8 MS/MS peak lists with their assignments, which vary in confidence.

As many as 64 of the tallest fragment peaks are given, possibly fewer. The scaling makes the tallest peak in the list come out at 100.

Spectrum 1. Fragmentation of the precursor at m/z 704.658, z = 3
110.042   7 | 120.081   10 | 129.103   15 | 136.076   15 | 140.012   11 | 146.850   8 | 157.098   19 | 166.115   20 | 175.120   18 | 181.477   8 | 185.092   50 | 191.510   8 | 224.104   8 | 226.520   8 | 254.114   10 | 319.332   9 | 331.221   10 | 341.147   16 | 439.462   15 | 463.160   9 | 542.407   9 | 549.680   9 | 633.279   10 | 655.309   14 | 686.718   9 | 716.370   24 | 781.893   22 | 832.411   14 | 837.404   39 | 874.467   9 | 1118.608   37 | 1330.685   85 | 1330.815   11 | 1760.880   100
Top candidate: SPS[Phospho]PTMTPDQVFQAVDRR
Estimated probability: 0.90
Runners-up: S[Phospho]PSPTMTPDQVFQAVDRR, 0.10
Calculated mass: 2110.9507 Da | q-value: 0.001
Assigned peaks for the leading candidate: 120.08 = imm(F) | 157.10 = a2 | 166.12 = y2++ | 175.12 = y1 | 185.09 = b2 | 254.11 = b3-H3PO4 | 331.22 = y2 | 341.15 = int(PDQ) | 463.16 = int(PS[Phospho]PT) | 716.37 = y12++ | 781.89 = y13++ | 832.41 = y14++ | 1118.61 = y9 | 1330.69 = y11 | 1760.88 = y15

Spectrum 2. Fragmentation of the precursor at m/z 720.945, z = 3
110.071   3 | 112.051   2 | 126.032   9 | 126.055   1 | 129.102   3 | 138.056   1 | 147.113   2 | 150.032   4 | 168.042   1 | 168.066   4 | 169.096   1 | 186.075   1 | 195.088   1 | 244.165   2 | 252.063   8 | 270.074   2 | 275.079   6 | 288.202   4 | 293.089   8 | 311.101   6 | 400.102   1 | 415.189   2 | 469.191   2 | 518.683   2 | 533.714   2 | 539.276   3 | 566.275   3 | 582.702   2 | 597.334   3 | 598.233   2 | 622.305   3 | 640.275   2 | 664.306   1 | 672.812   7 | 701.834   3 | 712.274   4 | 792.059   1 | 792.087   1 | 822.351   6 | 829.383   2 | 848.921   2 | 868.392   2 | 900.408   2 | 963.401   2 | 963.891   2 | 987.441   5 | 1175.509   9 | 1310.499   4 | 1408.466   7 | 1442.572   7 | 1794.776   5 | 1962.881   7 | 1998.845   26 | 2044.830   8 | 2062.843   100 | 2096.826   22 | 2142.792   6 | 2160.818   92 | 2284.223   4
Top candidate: HGSRGEES[Phospho]DEEDLSM[Oxidation]QMK
Estimated probability: 0.45
Runners-up: HGS[Phospho]RGEESDEEDLSM[Oxidation]QMK, 0.20; HGS[Phospho]RGEESDEEDLSMQM[Oxidation]K, 0.20
Assigned peaks for the leading candidate: 110.07 = imm(H) | 129.10 = y1-H2O | 147.11 = y1 | 195.09 = b2 | 469.19 = b9-H3PO4++ | 533.71 = b10-H3PO4++ | 582.70 = b10++ | 598.23 = b11-H3PO4++ | 640.28 = y5 | 822.35 = b8-H3PO4 | 868.39 = y7 | 963.40 = y17-H3PO4++ | 1310.50 = b12-H3PO4 | 1408.47 = b12 | 2160.82 = precursor

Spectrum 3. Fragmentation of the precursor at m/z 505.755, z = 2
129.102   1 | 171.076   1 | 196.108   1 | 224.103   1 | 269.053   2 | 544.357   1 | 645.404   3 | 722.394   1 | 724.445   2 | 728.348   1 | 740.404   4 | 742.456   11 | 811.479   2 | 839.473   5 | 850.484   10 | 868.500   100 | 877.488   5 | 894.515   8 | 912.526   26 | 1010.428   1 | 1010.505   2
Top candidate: TS[Phospho]PTQLRK
Estimated probability: 0.70
Runners-up: T[Phospho]SPTQLRK, 0.20
Assigned peaks for the leading candidate: 129.10 = y1-H2O | 171.08 = b2-H3PO4 | 269.05 = b2 | 544.36 = y4 | 645.40 = y5 | 724.45 = y6-H2O | 742.46 = y6 | 811.48 = y7-H3PO4 | 1010.51 = precursor

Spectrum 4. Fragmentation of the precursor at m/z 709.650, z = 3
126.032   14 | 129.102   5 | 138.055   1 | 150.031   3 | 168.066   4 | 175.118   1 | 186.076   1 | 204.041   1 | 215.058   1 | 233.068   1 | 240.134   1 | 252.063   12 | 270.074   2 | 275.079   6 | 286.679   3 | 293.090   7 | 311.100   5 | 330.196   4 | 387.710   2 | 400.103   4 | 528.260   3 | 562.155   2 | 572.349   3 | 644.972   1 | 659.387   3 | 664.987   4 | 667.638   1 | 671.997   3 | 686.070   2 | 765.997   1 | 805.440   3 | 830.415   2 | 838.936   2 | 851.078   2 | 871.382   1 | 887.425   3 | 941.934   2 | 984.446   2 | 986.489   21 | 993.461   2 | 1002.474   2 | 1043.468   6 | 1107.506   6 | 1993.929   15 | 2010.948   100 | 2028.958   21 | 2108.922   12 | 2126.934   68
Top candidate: KEQGTTGQGSS[Phospho]PDDSPATKR
Estimated probability: 0.90
Calculated mass: 2125.9277 Da
Assigned peaks: 175.12 = y1 | 240.13 = b2-H2O | 286.68 = y5++ | 330.20 = y6++ | 387.71 = y7++ | 528.26 = y10-H3PO4++ | 572.35 = y5 | 659.39 = y6 | 830.42 = b8 | 871.38 = y17++ | 887.43 = b9 | 986.49 = y9 | 1043.47 = b11-H3PO4 | 2126.93 = precursor

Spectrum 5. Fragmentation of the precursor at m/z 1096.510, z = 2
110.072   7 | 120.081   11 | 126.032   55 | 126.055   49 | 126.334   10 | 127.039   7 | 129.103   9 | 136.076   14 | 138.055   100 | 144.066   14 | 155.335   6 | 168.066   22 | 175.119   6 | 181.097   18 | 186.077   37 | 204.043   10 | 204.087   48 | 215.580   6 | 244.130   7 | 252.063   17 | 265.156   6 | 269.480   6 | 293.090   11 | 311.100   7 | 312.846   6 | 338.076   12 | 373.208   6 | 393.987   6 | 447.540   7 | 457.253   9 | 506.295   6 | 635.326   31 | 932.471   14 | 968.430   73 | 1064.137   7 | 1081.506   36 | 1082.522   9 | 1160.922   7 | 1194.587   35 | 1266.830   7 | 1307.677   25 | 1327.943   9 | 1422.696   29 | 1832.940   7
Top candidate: FT[Phospho]PTDKDLLLSMDQGQFR
Estimated probability: 0.90
Calculated mass: 2191.0021 Da | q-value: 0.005
Assigned peaks: 120.08 = imm(F) | 175.12 = y1 | 635.33 = y5 | 932.47 = y16++ | 968.43 = y8 | 1081.51 = y9 | 1194.59 = y10 | 1307.68 = y11 | 1422.70 = y12

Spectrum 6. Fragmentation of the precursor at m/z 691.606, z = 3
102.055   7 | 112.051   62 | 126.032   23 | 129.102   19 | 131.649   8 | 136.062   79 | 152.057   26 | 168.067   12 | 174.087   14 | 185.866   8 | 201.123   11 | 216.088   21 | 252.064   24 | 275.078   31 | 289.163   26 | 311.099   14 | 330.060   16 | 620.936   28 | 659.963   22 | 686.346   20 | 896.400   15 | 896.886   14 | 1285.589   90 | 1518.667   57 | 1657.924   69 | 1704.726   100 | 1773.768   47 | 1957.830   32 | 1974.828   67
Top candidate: NS[Phospho]SGEDQEIEKEENDNR
Estimated probability: 0.70
Runners-up: NSS[Phospho]GEDQEIEKEENDNR, 0.15
Assigned peaks for the leading candidate: 102.06 = imm(E) | 289.16 = y2 | 896.40 = y15++ | 1518.67 = y12 | 1704.73 = y14 | 1773.77 = y15-H2O

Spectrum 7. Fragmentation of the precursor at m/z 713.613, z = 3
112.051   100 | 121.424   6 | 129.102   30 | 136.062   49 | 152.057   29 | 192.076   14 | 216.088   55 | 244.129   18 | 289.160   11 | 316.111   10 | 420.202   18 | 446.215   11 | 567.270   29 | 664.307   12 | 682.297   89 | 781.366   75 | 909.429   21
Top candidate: KDPS[Phospho]PTNS[Phospho]NEQVDFMNR
Estimated probability: 0.55
Runners-up: KDPS[Phospho]PT[Phospho]NSNEQVDFMNR, 0.25; KDPSPT[Phospho]NS[Phospho]NEQVDFMNR, 0.10
Assigned peaks for the leading candidate: 244.13 = b2 | 289.16 = y2 | 420.20 = y3 | 567.27 = y4 | 682.30 = y5 | 781.37 = y6 | 909.43 = y7

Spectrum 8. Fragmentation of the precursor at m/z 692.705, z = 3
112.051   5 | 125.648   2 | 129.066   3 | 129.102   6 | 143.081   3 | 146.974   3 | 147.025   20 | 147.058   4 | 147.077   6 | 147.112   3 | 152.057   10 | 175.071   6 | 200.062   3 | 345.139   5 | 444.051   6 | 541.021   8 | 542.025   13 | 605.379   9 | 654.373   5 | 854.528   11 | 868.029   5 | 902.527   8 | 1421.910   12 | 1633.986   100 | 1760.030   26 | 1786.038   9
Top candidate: SSS[Phospho]TPDLVGAVKPSPLISLK
Estimated probability: 0.50
Runners-up: SSST[Phospho]PDLVGAVKPSPLISLK, 0.35
Assigned peaks for the leading candidate: 129.07 = int(GA) | 129.10 = y1-H2O | 147.08 = a2 | 147.11 = y1 | 175.07 = b2 | 345.14 = b4-H3PO4 | 605.38 = y12++ | 854.53 = y8 | 868.03 = y17++ | 902.53 = y18-H3PO4++ | 1421.91 = y14 | 1633.99 = y16

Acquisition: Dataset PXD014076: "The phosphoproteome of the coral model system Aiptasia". The origin of the sample is Exaiptasia diaphana. Phosphoproteomics of the sea anemone Aiptasia comparing aposymbiotic (symbiont-free) and symbiotic anemones. Enzymatic digestion was performed using trypsin. Multiply charged fragments may be listed at their singly charged m/z, since the data were charge-deconvoluted.